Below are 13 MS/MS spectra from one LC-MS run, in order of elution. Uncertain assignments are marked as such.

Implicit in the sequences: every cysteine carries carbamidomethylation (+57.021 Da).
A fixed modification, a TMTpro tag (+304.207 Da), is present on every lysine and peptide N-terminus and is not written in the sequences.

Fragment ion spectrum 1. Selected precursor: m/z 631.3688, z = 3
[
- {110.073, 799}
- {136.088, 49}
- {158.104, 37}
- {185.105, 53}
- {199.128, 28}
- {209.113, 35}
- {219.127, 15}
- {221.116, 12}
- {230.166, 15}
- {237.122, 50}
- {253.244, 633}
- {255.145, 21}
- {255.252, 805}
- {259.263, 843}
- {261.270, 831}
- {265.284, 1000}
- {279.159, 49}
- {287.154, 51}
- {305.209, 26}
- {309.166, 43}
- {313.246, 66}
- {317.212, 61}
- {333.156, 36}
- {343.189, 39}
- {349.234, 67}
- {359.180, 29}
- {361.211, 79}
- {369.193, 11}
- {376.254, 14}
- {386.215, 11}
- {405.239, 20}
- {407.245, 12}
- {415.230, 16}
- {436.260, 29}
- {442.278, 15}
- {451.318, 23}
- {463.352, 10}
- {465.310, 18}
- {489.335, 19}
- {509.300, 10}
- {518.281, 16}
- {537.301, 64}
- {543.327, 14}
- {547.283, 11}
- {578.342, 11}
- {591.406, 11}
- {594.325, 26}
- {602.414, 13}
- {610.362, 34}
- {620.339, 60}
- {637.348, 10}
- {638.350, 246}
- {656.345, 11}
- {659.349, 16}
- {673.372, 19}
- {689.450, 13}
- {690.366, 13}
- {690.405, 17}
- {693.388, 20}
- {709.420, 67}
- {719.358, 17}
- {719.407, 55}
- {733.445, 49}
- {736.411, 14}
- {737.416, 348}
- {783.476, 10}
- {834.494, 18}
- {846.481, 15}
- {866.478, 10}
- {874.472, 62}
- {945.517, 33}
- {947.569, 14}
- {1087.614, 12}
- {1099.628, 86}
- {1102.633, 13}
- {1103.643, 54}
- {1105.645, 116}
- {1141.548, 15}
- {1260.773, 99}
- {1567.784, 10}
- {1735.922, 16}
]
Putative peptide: MTTVHAITAT[Dehydrated]QK, 75%; or MTTVHAIT[Dehydrated]ATQK, 10%
Fragment matches for the leading candidate:
immonium H 110.07
b1 436.26
y1 451.32
a2 509.30
b2 537.30
y8 2+ 578.34
a3 610.36
b3-H2O 620.34
b3 638.35
a4 709.42
b4-H2O 719.41
y4 733.45
b4 737.42
y5 834.49
a5 846.48
b5 874.47
b6 945.52
y6 947.57

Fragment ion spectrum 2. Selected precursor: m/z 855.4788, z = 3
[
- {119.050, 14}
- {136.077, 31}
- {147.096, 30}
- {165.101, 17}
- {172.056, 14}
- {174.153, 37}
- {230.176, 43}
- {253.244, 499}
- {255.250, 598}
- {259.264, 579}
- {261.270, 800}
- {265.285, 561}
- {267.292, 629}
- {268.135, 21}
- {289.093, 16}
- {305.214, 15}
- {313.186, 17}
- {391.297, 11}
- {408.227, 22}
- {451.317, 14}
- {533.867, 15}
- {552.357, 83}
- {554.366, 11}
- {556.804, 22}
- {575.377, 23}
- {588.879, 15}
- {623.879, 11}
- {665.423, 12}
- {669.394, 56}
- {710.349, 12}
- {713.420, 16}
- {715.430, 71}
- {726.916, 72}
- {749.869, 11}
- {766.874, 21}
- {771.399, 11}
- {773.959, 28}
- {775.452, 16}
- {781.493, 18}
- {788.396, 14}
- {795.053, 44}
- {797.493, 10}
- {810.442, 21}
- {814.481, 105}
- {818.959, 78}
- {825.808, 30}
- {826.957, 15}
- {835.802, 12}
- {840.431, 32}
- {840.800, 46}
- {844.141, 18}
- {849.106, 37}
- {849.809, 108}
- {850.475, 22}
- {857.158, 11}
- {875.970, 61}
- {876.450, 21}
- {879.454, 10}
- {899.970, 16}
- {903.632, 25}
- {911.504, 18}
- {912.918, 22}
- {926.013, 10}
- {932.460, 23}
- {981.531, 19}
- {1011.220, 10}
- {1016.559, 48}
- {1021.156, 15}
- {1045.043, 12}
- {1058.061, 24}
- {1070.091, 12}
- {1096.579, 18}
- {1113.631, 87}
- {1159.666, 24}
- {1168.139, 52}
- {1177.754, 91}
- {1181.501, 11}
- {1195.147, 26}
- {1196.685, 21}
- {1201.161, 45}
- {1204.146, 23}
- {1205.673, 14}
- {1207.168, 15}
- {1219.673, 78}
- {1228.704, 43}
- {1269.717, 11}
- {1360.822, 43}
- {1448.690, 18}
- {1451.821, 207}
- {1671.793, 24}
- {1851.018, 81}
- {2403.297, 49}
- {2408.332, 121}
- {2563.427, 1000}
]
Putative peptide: KAGALQCNPSDVYTK, 85%
Explained intensity: 11%
Bond coverage: 8 of 14
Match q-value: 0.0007
Protein's organism: Cricetulus griseus
Fragment matches:
immonium Y 136.08
whole tag 305.21
y1 451.32
y2 552.36
b7 2+ 669.39
y3 715.43
y10-NH3 2+ 749.87
precursor-NH3 3+ 849.81
b11 2+ 875.97
y5-H2O 911.50
y6 1016.56
y7-NH3 1096.58
b6 1177.75
b8 1451.82

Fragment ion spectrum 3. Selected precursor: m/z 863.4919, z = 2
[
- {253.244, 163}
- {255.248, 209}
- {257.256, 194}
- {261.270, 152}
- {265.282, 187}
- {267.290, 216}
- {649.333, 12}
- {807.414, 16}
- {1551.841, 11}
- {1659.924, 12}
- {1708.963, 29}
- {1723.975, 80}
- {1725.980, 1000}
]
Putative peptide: PCSGLTGANLK, 45%; or PCSGLTGANIK, 15%
Fragment matches for the leading candidate:
b3 649.33
precursor 1725.98

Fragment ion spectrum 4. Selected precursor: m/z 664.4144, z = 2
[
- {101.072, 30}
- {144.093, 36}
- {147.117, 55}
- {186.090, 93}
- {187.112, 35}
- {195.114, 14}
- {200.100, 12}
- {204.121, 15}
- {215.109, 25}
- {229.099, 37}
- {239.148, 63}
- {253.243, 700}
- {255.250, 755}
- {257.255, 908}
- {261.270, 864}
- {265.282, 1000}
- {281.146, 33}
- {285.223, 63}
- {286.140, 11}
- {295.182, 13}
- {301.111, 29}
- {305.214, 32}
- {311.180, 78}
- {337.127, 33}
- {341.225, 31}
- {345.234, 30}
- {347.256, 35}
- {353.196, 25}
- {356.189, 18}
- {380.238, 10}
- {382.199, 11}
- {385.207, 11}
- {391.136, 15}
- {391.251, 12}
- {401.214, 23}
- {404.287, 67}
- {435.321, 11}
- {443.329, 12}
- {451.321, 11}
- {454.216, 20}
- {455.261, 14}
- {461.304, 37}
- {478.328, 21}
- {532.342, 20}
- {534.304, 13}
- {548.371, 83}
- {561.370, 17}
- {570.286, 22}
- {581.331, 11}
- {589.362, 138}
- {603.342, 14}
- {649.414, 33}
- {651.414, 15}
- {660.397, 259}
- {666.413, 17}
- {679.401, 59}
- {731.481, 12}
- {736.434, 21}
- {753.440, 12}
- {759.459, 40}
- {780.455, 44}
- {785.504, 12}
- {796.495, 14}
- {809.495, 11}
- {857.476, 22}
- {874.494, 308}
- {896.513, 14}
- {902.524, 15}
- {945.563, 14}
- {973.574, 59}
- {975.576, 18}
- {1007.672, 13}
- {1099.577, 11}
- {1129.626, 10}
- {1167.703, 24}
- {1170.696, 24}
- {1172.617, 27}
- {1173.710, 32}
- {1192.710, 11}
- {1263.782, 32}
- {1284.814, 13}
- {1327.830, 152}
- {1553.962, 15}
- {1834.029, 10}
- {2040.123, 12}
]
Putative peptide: no confident match

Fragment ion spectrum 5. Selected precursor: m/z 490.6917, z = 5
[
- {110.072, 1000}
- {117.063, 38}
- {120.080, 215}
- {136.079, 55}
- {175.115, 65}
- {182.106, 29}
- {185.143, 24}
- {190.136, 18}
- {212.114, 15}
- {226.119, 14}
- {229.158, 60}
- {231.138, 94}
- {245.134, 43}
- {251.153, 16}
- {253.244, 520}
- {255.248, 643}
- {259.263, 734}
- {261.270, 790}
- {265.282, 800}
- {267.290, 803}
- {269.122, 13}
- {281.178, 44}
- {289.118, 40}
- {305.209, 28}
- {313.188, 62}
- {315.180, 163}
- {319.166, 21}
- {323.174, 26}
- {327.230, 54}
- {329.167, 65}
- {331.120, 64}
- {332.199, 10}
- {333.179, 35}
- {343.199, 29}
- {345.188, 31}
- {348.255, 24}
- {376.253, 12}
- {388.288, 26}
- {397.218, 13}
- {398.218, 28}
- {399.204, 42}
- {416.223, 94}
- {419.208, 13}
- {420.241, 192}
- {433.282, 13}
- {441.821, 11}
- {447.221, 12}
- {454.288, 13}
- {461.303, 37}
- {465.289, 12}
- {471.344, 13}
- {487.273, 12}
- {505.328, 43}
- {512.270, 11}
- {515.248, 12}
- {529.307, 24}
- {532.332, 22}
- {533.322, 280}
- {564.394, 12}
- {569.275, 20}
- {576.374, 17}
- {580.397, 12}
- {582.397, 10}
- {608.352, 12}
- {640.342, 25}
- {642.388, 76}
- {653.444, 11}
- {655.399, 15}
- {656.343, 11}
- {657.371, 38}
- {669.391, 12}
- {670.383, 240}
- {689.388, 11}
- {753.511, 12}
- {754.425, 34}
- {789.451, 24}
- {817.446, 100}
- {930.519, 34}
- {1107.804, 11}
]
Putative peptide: DIHFIHVKPPQLPSGR, 99%
Explained intensity: 30%
Bond coverage: 10 of 15
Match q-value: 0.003
Protein's organism: Cricetulus griseus
Fragment matches:
immonium H 110.07
immonium F 120.08
y4-H2O 398.22
y4-NH3 399.20
y4 416.22
b1 420.24
a2 505.33
y5 529.31
b2 533.32
y6-NH3 640.34
y9 2+ 642.39
y6 657.37
b3 670.38
y7 754.43
a4 789.45
b4 817.45
b5 930.52

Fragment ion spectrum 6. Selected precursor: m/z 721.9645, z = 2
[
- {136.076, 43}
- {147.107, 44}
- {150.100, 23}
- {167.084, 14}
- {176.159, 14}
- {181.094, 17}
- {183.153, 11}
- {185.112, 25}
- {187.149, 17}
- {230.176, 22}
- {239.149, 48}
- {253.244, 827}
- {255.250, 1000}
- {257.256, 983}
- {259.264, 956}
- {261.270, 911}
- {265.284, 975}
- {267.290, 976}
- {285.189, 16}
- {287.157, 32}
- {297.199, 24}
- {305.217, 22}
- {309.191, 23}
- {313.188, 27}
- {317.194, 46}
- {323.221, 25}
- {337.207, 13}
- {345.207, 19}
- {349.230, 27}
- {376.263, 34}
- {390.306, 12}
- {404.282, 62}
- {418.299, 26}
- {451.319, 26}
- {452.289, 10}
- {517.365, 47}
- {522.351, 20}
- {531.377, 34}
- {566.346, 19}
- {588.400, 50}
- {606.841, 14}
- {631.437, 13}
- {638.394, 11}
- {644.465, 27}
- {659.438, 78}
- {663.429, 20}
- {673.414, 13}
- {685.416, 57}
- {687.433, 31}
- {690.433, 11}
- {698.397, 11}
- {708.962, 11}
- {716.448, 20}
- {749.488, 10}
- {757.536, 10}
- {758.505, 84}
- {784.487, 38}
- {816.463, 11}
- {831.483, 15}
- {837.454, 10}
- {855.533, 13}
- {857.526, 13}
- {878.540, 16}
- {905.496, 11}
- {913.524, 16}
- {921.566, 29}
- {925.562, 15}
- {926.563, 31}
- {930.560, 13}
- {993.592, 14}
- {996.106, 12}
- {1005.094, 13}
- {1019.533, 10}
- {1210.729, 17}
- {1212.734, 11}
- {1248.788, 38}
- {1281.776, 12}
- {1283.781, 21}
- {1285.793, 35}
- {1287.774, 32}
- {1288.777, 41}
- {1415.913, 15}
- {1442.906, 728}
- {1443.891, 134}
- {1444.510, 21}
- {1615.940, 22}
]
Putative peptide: VLAAVYKA, 75%
Fragment matches:
immonium Y 136.08
b1 404.28
b2 517.37
y2 522.35
b3 588.40
b4 659.44
y3 685.42
b5 758.51
y4 784.49
y5 855.53
b6 921.57
y6 926.56

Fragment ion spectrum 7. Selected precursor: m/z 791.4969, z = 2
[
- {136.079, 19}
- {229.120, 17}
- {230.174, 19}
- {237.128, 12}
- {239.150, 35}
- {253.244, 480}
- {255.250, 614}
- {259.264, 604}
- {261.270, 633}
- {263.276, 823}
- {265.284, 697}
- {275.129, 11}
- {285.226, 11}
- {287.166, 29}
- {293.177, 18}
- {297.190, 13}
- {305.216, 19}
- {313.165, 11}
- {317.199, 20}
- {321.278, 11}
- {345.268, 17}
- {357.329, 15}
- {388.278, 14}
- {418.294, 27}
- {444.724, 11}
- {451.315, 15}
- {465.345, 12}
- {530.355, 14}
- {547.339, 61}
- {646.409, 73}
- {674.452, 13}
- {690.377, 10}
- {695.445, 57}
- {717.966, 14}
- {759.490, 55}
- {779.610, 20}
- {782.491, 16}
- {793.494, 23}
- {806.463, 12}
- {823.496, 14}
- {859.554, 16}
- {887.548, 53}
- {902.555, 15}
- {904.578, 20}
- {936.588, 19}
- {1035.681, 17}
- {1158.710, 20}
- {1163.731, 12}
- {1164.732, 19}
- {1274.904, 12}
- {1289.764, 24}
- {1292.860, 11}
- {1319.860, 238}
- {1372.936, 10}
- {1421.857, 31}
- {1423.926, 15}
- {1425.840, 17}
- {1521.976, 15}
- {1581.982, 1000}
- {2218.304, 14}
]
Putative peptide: IEVLQKPF, 85%
Explained intensity: 27%
Bond coverage: 6 of 7
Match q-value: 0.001
Protein's organism: Cricetulus griseus
Fragment matches:
whole tag 305.22
b1 418.29
b2 547.34
b3 646.41
y3 695.45
b4 759.49
precursor-H2O 2+ 782.49
y4-NH3 806.46
y4 823.50
a5 859.55
b5 887.55
y5 936.59
b6 1319.86
precursor 1581.98

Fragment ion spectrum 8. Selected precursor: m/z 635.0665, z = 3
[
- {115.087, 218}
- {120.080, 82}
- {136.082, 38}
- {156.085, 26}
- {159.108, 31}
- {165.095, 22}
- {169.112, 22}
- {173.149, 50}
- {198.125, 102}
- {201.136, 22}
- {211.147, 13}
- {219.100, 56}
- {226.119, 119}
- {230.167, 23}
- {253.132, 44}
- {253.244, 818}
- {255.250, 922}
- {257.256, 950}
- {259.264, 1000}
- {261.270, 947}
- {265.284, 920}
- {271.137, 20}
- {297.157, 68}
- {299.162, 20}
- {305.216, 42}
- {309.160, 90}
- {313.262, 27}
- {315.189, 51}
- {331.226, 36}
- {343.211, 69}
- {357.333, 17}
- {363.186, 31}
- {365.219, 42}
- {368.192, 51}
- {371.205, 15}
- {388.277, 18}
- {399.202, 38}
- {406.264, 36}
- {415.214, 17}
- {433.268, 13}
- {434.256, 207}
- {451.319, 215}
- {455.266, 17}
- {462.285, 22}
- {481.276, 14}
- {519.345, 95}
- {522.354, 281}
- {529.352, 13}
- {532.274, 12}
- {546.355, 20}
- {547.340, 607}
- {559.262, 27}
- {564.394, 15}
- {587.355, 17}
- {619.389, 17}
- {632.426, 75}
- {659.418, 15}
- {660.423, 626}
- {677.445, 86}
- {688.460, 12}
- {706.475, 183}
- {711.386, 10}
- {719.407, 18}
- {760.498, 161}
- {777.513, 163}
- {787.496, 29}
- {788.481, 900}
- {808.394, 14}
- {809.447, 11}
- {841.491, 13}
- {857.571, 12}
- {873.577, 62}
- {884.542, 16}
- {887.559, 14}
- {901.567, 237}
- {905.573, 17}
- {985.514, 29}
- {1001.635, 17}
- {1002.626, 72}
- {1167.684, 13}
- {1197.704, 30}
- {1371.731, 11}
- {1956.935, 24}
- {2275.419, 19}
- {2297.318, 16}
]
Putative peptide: ELLQIPQAALAK, 99%
Explained intensity: 34%
Bond coverage: 10 of 11
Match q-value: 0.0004
Fragment matches:
internal QAA 271.14
internal PQA 297.16
whole tag 305.22
internal PQAA 368.19
a1 406.26
b1 434.26
y1 451.32
internal PQAAL 481.28
a2 519.35
y2 522.35
b2 547.34
a3 632.43
b3 660.42
y4 706.48
y5 777.51
b4 788.48
b5-NH3 884.54
b5 901.57
y6 905.57
y7 1002.63
b8 1197.70

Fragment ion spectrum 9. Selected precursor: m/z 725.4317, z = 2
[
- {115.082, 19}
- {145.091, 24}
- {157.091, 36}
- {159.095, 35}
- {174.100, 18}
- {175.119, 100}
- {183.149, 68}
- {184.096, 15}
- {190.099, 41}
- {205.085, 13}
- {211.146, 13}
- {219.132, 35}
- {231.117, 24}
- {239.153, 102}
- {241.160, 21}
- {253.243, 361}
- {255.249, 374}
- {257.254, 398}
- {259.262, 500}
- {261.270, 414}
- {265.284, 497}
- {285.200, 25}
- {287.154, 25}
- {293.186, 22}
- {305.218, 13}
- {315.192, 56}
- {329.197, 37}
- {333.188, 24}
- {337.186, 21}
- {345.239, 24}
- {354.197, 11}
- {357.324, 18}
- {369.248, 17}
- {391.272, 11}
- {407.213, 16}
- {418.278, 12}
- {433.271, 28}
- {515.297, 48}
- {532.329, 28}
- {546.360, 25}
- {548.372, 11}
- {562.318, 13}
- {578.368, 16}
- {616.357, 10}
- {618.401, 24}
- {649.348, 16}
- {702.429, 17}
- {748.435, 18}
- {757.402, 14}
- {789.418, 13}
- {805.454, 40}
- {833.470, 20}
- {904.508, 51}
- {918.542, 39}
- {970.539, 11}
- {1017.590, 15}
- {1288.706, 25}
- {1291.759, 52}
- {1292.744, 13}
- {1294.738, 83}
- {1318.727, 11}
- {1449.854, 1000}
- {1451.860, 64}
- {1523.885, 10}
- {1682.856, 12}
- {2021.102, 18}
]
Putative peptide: QIAMGIPLFR, 90%
Explained intensity: 28%
Bond coverage: 7 of 9
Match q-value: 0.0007
Protein's organism: Cricetulus griseus
Fragment matches:
y1 175.12
b1 433.27
y4-NH3 515.30
y4 532.33
b2 546.36
y6 702.43
b4 748.44
b5 805.45
y7 833.47
y8 904.51
b6 918.54
y9 1017.59
precursor 1449.85

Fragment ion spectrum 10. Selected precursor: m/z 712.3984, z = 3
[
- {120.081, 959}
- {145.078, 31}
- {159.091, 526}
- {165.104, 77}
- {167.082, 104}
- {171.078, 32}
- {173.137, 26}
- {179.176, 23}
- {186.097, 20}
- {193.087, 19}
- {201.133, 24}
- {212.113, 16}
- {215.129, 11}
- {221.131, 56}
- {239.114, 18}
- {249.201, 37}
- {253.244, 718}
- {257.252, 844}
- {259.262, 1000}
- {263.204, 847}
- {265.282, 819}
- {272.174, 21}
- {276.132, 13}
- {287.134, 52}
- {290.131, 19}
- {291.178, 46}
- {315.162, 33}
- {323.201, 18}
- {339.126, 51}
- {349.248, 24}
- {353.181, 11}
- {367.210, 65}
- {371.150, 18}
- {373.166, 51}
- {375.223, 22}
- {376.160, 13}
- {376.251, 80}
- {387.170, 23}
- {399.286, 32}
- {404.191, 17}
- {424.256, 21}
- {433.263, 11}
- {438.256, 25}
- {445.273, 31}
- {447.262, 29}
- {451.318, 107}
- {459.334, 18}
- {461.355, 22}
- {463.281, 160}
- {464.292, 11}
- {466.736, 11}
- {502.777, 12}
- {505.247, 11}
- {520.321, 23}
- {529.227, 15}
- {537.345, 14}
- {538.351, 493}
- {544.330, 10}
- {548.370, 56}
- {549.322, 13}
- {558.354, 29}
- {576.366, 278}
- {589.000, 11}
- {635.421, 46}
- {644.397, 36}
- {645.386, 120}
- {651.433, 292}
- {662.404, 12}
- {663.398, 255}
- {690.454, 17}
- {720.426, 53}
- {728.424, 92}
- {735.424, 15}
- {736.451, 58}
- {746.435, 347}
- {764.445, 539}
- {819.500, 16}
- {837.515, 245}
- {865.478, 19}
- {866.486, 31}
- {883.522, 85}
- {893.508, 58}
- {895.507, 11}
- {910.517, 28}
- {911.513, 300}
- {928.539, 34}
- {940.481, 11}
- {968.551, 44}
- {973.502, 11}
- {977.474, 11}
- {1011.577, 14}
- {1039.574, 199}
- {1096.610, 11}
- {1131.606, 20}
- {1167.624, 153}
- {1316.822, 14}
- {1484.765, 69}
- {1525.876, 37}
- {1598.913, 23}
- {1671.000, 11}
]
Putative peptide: ASLSTFQQMWISK, 99%
Explained intensity: 47%
Bond coverage: 12 of 12
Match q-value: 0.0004
Fragment matches:
immonium F 120.08
immonium W 159.09
internal FQ 276.13
b1 376.25
internal FQQ 404.19
b2-H2O 445.27
y1 451.32
b2 463.28
y2 538.35
a3 548.37
b3-H2O 558.35
b3 576.37
b4-H2O 645.39
y3 651.43
b4 663.40
a5 736.45
b5-H2O 746.44
b5 764.45
y4-H2O 819.50
y4 837.52
a6 883.52
b6-H2O 893.51
b6 911.51
y5 968.55
a7 1011.58
b7 1039.57
y6 1096.61
b8 1167.62

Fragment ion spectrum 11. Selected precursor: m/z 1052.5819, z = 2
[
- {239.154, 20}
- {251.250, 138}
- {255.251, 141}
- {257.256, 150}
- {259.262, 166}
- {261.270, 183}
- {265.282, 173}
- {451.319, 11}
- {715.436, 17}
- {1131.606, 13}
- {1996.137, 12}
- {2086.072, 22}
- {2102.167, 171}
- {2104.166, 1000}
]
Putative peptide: GAFTVFSDFLTYK, 60%
Fragment matches:
y1 451.32
y3 715.44
precursor 2104.17

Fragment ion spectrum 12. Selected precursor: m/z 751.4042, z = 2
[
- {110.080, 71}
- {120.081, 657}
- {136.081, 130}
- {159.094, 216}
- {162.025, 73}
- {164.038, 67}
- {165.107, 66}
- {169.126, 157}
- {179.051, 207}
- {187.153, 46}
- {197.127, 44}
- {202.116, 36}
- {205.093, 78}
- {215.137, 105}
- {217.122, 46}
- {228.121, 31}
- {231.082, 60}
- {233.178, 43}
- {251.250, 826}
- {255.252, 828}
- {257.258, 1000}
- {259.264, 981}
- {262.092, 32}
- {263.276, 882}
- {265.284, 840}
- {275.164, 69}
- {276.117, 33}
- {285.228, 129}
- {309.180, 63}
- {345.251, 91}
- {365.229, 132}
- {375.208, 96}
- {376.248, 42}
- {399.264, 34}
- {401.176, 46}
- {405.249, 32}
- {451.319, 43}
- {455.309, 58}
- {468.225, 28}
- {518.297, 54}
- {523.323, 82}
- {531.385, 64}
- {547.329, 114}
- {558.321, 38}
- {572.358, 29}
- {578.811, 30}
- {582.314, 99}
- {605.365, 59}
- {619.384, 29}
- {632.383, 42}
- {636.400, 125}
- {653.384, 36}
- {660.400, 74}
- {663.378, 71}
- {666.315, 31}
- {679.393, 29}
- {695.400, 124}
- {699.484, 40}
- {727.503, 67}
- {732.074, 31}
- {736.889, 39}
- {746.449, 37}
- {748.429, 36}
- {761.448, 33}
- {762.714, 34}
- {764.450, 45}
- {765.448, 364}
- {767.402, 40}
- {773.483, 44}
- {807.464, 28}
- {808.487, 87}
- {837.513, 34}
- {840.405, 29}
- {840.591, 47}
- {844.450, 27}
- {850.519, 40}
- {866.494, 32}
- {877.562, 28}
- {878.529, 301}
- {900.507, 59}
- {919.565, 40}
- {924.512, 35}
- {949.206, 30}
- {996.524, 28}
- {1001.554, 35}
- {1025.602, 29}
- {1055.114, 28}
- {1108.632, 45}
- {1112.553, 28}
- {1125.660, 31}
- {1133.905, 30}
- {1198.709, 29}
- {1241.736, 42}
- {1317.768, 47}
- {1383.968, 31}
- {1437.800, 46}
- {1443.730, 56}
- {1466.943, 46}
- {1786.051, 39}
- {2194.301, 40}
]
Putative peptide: AFIELFQVAC, 70%
Fragment matches:
immonium F 120.08
y1 179.05
b1 376.25
b2 523.32
b3 636.40
b4 765.45
b5 878.53
b6 1025.60

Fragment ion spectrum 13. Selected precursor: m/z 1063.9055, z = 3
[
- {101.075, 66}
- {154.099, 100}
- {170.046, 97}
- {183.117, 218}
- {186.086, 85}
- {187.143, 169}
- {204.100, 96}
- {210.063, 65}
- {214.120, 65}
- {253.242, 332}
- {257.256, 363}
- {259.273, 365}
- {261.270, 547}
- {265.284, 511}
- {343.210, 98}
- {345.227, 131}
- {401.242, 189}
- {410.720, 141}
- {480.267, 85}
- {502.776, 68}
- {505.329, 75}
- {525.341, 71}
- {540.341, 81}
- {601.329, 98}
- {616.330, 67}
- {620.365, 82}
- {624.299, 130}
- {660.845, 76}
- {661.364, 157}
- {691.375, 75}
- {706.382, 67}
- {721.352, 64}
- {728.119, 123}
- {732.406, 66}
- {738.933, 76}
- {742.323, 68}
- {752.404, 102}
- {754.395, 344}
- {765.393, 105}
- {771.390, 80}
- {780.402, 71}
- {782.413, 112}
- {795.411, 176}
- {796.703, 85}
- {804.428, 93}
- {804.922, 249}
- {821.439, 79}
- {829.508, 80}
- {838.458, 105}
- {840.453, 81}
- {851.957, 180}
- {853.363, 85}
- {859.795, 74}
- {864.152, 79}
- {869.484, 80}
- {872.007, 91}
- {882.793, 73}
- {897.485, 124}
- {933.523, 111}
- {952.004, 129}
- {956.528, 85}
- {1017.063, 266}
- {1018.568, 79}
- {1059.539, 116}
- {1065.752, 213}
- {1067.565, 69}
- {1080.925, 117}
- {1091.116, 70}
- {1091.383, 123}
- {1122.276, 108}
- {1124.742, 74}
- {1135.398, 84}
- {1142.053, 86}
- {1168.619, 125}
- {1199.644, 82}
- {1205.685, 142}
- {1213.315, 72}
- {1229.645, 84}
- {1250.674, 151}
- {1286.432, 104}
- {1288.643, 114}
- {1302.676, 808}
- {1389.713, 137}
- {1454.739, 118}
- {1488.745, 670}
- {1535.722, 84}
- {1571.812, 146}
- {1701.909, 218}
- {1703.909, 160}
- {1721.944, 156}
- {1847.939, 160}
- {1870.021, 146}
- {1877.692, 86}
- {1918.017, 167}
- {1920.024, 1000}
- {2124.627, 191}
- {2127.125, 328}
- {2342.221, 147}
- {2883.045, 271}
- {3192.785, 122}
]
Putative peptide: SLEDALSQTASVTLQAITAQNAAVQAVNA, 60%
Fragment matches:
y2-H2O 186.09
y2 204.10
b2 505.33
y6 601.33
b6 933.52
b10-H2O 1302.68
b11-H2O 1389.71
b14-NH3 1703.91
y19 1870.02
b16 1920.02

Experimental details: Sampled organism(s): Cricetulus griseus. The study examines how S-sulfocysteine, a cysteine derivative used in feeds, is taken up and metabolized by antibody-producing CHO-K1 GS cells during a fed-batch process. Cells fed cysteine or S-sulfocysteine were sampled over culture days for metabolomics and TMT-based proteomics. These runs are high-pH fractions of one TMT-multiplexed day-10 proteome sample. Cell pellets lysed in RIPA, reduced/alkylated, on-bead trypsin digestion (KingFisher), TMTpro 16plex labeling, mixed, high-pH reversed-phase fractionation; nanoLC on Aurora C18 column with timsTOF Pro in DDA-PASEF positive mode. Sample details: run type: fraction series; strain: CHO-K1 GS; material: cells; extract: tryptic peptides, high pH reversed-phase fraction; fraction: fraction 4. Proteins were proteolysed with trypsin. Data were collected on timsTOF Pro.